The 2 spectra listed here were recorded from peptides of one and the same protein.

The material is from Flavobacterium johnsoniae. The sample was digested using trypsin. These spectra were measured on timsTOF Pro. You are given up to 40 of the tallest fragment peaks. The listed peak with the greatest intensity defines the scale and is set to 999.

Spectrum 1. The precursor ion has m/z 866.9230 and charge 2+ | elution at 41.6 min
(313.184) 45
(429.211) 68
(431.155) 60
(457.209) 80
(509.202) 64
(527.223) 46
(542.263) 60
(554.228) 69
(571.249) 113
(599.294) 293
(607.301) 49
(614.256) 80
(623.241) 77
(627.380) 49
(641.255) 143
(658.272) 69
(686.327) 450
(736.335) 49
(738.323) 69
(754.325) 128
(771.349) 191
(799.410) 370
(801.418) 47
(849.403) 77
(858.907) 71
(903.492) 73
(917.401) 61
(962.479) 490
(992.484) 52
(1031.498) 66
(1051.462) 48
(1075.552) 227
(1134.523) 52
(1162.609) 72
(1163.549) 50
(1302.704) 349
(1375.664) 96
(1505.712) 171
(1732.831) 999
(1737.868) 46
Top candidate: LNDNNSLYLSGYFGR
Probability correct: 99%
Peak annotations: 429.21 [a_4], 431.16 [internal-DNNS], 457.21 [b_4], 542.26 [y_4], 554.23 [b_5-17], 571.25 [b_5], 599.29 [y_5], 641.26 [b_6-17], 658.27 [b_6], 686.33 [y_6], 754.33 [b_7-17], 771.35 [b_7], 799.41 [y_7], 917.40 [b_8-17], 962.48 [y_8], 1075.55 [y_9], 1134.52 [b_10], 1162.61 [y_10], 1505.71 [y_13], 1732.83 [precursor]

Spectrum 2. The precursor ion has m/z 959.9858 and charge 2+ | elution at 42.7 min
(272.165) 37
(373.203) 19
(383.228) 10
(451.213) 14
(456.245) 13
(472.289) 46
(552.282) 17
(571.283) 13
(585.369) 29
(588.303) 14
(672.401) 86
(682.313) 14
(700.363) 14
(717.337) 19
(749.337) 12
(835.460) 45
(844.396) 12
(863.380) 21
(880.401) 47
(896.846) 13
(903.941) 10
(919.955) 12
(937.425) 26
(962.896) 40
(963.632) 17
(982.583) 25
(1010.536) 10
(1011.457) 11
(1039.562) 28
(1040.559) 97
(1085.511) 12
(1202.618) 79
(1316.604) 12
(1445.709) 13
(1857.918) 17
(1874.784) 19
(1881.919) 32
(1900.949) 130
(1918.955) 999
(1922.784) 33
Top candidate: IGTTTNEYGFYSITVPR
Probability correct: 99%
Peak annotations: 272.17 [b_3], 373.20 [b_4], 456.25 [b_5-18], 472.29 [y_4], 571.28 [b_6-17], 585.37 [y_5], 588.30 [b_6], 672.40 [y_6], 717.34 [b_7], 835.46 [y_7], 863.38 [b_8-17], 880.40 [b_8], 937.43 [b_9], 1039.56 [y_9], 1202.62 [y_10], 1316.60 [b_12-18], 1445.71 [y_12], 1918.96 [precursor]

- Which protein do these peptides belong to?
  isocitrate dehydrogenase (NADP(+)) (Fjoh_2180, A5FHV3).

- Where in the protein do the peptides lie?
  IGTTTNEYGFYSITVPR (52-68), LNDNNSLYLSGYFGR (301-315).

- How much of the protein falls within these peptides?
  The sequence coverage is 32 of 793 residues, equal to 4%.